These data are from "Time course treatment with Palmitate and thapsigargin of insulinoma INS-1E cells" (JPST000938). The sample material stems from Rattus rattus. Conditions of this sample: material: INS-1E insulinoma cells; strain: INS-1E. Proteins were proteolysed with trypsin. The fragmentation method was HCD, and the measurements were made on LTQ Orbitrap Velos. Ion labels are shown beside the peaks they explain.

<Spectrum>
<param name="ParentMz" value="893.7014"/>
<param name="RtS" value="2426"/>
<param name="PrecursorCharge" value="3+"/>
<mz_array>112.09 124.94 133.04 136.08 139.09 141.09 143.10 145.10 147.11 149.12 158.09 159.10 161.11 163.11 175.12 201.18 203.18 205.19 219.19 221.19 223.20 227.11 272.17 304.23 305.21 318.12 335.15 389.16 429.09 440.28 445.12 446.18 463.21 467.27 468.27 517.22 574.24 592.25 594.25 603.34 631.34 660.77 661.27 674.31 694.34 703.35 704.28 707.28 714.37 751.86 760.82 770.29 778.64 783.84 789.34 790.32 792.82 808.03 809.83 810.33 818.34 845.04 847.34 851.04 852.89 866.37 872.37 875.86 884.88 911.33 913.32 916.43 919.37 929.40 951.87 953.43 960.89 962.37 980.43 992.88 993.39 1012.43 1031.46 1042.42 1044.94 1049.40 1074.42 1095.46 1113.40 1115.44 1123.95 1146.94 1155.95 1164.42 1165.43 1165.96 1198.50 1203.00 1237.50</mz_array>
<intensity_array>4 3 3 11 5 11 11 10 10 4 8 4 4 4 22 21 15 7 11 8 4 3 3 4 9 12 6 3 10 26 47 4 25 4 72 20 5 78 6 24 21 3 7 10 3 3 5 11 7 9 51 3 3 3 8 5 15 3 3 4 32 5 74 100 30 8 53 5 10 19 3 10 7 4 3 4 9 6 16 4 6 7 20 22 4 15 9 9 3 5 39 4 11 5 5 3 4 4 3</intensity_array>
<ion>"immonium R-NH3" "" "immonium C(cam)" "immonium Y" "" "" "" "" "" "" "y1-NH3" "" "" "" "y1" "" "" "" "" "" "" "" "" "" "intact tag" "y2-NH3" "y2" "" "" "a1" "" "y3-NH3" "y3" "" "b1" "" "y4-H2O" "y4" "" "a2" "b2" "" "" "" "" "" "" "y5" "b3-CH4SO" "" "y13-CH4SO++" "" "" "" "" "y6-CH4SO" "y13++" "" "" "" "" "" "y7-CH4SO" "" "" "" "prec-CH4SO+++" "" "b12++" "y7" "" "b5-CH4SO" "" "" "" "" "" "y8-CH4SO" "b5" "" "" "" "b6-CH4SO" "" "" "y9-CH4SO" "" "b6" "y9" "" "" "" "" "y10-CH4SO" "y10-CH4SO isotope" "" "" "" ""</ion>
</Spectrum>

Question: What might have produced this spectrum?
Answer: [+304.2054]-YYM[+15.9949]SDDISRDSDGM[+15.9949]DEQC[+57.0215]R
P(correct): 0.99

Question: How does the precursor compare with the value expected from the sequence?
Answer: The mass error is -0.5 ppm, as the calculated m/z is 893.7019.

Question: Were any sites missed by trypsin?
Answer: 1, C-terminal to R9.

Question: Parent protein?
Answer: Transcriptional regulator ATRX (Atrx, A0A8I6GFB1, Rattus norvegicus), residues 202 to 220.